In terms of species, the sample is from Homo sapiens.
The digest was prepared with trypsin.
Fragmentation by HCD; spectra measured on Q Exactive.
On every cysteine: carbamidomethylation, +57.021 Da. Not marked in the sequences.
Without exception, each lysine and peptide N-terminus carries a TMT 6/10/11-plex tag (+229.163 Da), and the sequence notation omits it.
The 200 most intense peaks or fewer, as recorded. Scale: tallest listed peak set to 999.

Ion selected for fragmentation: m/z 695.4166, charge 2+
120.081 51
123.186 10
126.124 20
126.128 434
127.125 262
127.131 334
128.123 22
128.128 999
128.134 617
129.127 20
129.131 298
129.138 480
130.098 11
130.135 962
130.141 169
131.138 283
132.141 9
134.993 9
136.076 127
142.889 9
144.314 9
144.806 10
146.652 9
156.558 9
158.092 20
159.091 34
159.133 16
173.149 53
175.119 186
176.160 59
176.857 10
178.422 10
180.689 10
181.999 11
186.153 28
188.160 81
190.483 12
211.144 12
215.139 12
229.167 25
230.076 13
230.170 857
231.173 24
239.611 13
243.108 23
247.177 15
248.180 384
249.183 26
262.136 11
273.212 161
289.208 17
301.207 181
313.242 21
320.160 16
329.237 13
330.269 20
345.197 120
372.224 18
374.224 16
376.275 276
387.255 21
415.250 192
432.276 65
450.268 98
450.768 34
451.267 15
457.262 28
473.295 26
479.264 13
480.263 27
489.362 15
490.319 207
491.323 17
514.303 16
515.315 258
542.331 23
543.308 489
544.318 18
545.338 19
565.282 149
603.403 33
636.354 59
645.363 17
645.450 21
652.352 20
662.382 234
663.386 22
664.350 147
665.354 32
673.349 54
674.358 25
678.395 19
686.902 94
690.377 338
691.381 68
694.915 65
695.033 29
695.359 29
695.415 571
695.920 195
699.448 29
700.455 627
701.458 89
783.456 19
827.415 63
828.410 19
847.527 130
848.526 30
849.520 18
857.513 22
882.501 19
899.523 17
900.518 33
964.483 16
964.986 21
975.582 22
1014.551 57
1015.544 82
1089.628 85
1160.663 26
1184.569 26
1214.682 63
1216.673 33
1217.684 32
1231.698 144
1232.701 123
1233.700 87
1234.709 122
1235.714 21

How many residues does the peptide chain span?
8 residues long.

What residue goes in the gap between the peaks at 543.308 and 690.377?
The gap is 147.069, which matches phenylalanine (F), residue mass 147.068.

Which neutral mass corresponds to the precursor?
1388.819 Da, the result of (m/z minus 1.00728) times 2.

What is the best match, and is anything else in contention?
ANQFPLNK, probability 99%

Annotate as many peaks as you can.
376.275 (y1), 490.319 (y2), 603.403 (y3), 700.455 (y4), 847.527 (y5), 975.582 (y6), 1089.628 (y7), 301.207 (b1), 415.250 (b2), 543.308 (b3), 690.377 (b4), 900.518 (b6), 1014.551 (b7), 473.295 (y2-NH3), 673.349 (b4-NH3), 882.501 (b6-H2O), 273.212 (a1), 387.255 (a2), 515.315 (a3), 662.382 (a4), 686.902 (precursor-NH3(2+)), 695.415 (precursor(2+)), 211.144 (internal-PL), 243.108 (internal-NQ), 120.081 (immonium F), 230.170 (tag ion), 126.124 (reporter ion), 126.128 (reporter ion), 127.125 (reporter ion), 127.131 (reporter ion), 128.123 (reporter ion), 128.128 (reporter ion), 128.134 (reporter ion), 129.127 (reporter ion), 129.131 (reporter ion), 129.138 (reporter ion), 130.135 (reporter ion), 130.141 (reporter ion), 131.138 (reporter ion), 132.141 (reporter ion 13C), 231.173 (tag ion 13C), 491.323 (y2 13C), 663.386 (a4 13C), 674.358 (b4-NH3 13C), 691.381 (b4 13C), 695.920 (precursor(2+) 13C), 701.458 (y4 13C), 848.526 (y5 13C)

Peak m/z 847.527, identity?
You are looking at y5 at m/z 847.527, which corresponds to the last 5 residues (FPLNK), charge 1+.